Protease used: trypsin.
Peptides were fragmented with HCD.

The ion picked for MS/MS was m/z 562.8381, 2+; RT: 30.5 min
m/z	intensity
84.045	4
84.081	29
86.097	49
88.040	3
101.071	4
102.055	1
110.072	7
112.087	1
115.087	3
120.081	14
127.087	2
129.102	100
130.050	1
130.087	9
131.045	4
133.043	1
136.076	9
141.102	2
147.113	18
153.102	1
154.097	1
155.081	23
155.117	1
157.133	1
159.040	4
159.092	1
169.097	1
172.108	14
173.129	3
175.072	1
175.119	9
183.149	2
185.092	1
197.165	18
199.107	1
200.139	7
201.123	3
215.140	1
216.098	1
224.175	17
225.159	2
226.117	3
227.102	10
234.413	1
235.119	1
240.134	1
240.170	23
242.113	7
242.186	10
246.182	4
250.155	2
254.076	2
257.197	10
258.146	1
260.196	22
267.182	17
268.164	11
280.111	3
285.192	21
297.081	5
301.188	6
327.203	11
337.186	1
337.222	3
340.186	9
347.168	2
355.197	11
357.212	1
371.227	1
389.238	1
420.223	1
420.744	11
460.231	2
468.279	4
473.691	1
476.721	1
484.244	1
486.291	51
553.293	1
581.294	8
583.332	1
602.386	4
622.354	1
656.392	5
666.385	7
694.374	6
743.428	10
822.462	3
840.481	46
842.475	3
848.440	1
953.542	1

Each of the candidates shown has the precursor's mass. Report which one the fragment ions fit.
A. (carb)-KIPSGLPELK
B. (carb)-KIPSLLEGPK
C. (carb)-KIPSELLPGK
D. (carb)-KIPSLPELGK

Answer: A
Matched b and y ions per candidate: 10 for A, 8 for B, 8 for C and 7 for D.

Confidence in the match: confident
What each peak is:
  147.113 y1
  260.196 y2
  389.238 y3
  486.291 y4
  656.392 y6
  743.428 y7
  840.481 y8
  420.744 y8^2
  172.108 b1
  285.192 b2
  129.102 y1-18
  130.087 y1-17
  242.186 y2-18
  371.227 y3-18
  468.279 y4-18
  267.182 b2-18
  268.164 b2-17
  622.354 b6-17
  257.197 a2
  185.092 int PS
  199.107 int PE-28
  227.102 int PE
  240.134 int SGL-18
  242.113 int PSG
  258.146 int SGL
  340.186 int LPE
  355.197 int IPSG
  581.294 int PSGLPE
  84.045 imm E-18
  84.081 imm K-17
  86.097 imm L/I
  102.055 imm E